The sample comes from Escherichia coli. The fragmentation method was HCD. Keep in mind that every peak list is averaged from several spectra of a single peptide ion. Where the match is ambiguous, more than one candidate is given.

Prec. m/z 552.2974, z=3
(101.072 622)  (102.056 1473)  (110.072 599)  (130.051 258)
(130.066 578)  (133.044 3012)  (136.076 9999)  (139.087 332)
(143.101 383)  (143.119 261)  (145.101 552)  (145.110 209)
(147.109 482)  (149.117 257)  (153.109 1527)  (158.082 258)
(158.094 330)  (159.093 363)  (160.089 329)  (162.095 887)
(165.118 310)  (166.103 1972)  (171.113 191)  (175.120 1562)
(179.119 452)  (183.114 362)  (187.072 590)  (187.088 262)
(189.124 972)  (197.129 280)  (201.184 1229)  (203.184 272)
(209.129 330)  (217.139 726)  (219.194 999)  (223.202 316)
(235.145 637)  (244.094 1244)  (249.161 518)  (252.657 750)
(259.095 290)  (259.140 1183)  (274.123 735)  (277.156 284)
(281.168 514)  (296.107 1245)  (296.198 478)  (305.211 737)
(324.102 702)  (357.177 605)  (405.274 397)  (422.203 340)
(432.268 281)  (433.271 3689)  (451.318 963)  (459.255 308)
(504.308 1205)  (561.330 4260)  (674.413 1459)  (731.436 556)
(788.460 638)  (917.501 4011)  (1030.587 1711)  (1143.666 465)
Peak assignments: [(101.072, "imm Q"), (102.056, "imm E"), (133.044, "imm C(cam)"), (136.076, "imm Y"), (171.113, "y2-H2O"), (187.072, "int. GE"), (189.124, "y2"), (244.094, "int. GGE"), (274.123, "int. IC(+57.02)"), (296.107, "int. C(+57.02)Y-CO"), (305.211, "cleaved tag"), (324.102, "int. C(+57.02)Y"), (357.177, "int. LGGE"), (405.274, "a1"), (433.271, "b1"), (504.308, "b2"), (561.330, "b3"), (674.413, "b4"), (731.436, "b5"), (788.460, "b6"), (917.501, "b7"), (1030.587, "b8"), (1143.666, "b9")]
Proposed peptide: (+304.21)-QAGLGGEIIC(+57.02)YVA
Match confidence: 99%
Formula: C66[13C]7H119N18[15N]O22S
Calculated mass: 1653.8703 Da
Backbone bonds with an ion: 10 of 12
From protein: Small ribosomal subunit protein uS8 (rpsH, P0A7W7)
Position in protein: 118-130